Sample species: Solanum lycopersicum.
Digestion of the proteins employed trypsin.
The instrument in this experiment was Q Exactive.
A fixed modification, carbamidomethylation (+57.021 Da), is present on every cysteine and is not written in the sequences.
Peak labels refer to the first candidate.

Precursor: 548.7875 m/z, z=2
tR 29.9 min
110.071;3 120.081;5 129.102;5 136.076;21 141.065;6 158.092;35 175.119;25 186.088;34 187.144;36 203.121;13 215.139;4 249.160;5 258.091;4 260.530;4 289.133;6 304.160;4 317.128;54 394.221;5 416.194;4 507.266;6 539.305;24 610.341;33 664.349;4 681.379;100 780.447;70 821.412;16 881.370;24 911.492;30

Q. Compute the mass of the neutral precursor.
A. The calculation (m/z − 1.00728) × 2 returns 1095.560 Da.

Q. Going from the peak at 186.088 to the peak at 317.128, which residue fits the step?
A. The spacing of 131.040 matches methionine (M), whose residue mass is 131.040.

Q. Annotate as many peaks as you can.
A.
y_7: 681.379
y_8: 780.447
b_3: 317.128
a_2: 158.092
b_2: 186.088
y_6: 610.341
y_9: 911.492
y_1: 175.119
y_5: 539.305
a_3: 289.133
y_3-17: 394.221
y_7-17: 664.349
b_4: 416.194
imm H: 110.071

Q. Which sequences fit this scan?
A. NAMVAAGAHVR, secure

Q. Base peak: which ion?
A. The identity of the m/z 681.379 peak is y_7: the last 7 residues (AAGAHVR), charge 1+.

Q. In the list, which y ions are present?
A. y1, y5, y6, y7, y8 and y9.

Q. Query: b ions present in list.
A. b2, b3 and b4.

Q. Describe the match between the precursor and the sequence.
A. The computed m/z is 548.7876; the error is therefore -0.3 ppm.